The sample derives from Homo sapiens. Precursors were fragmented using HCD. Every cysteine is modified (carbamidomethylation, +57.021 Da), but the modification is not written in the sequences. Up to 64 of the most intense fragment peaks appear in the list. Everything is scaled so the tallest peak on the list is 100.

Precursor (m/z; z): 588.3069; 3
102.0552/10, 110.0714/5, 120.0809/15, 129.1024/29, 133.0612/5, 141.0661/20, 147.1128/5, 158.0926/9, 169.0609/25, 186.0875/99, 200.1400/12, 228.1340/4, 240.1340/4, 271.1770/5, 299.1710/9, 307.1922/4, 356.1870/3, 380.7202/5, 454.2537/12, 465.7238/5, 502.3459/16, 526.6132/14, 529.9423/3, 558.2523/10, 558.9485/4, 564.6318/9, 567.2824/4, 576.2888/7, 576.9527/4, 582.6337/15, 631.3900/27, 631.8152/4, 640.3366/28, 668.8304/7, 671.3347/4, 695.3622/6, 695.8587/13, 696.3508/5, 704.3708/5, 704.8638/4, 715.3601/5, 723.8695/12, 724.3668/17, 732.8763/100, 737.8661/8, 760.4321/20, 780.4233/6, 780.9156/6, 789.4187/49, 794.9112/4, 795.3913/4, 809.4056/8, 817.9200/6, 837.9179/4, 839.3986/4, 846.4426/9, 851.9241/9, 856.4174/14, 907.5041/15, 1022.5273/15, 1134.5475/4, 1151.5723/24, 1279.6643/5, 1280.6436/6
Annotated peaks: y1 147.1128; y4 502.3459; y5 631.3900; y6 760.4321; y6^2 380.7202; y7 907.5041; y7^2 454.2537; y8 1022.5273; y9 1151.5723; y9^2 576.2888; y10 1279.6643; y10^2 640.3366; y11^2 704.3708; y12^2 732.8763; y13^2 789.4187; y13^3 526.6132; y14^2 846.4426; y14^3 564.6318; b2 186.0875; b3 299.1710; b8 856.4174; y1-H2O 129.1024; y5-H2O^2 307.1922; y9-NH3 1134.5475; y9-H2O^2 567.2824; y11-H2O^2 695.3622; y11-NH3^2 695.8587; y12-H2O^2 723.8695; b2-NH3 169.0609; b7-NH3 724.3668; b10-NH3^2 558.2523; a2 158.0926; a3 271.1770; precursor-NH3^3 582.6337; int. NI-CO 200.1400; int. NI 228.1340; E immonium 102.0552; F immonium 120.0809
Sequence: ANIGQKEDFEEARKK
Probability: 99%
Mass error: -1.2 ppm | Species: Homo sapiens | Observed mass: 1761.899 Da | Order not fixed by the main ion series: A12-K14